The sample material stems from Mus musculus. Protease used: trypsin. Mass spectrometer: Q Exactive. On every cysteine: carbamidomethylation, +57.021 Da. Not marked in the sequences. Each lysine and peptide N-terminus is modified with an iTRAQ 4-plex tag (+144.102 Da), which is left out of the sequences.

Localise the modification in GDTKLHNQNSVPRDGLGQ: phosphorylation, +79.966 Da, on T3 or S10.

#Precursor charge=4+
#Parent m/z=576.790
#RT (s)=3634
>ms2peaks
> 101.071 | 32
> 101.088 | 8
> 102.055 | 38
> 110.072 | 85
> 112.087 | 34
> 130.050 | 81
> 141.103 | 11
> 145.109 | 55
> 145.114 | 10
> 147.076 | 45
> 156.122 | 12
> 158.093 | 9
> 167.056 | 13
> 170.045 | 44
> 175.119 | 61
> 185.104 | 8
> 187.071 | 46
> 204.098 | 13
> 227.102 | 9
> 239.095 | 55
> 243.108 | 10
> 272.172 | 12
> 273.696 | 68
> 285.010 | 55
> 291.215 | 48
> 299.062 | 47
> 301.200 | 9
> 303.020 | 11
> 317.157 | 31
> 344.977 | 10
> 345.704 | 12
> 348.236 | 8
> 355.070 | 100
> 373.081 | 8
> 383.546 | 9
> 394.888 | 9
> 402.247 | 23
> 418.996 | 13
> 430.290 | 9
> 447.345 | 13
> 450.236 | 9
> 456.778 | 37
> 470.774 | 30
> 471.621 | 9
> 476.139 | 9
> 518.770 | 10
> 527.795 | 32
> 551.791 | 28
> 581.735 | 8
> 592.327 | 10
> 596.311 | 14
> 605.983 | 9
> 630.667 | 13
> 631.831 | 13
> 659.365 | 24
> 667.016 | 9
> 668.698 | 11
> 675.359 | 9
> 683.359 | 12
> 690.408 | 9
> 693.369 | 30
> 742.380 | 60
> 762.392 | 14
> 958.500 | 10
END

b5++ at 402.247, b6++ at 470.774 and b7++ at 527.795 can be explained by S10 but not by T3. The site is S10: GDTKLHNQNS[Phospho]VPRDGLGQ.

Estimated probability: 99%
Fragment annotation: 110.072 imm(H) | 130.050 y1-NH3 | 742.380 y7 | 145.109 tag ion | 187.071 y2-NH3 | 147.076 y1 | 112.087 imm(R-NH3) | 101.071 imm(Q) | 527.795 b7++ | 317.157 b2 | 470.774 b6++ | 402.247 b5++ | 596.311 internal-PRDGLG | 204.098 y2 | 683.359 b10-H3PO4++ | 345.704 b4++ | 394.888 b8+++ | 690.408 b4 | 605.983 b13+++